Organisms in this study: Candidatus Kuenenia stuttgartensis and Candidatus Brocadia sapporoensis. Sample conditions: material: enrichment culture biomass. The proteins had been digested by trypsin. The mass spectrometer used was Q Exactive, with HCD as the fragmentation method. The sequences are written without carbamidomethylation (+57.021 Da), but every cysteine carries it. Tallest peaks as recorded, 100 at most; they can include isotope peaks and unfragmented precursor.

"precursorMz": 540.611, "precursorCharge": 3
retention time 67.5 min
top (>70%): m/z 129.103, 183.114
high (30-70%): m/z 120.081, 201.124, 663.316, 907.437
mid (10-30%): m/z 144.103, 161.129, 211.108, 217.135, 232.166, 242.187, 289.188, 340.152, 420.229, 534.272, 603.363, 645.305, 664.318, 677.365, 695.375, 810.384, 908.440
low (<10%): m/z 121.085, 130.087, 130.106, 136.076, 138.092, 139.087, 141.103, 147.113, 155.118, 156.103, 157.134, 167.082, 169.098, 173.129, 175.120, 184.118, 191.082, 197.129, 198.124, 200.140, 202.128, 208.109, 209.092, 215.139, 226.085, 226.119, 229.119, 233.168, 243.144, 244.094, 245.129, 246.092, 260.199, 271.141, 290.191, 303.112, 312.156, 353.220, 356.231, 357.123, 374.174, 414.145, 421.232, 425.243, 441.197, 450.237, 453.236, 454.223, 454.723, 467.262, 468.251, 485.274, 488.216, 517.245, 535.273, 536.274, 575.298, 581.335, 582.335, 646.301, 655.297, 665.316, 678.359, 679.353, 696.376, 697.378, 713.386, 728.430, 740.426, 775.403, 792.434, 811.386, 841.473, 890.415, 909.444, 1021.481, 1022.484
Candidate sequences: unidentified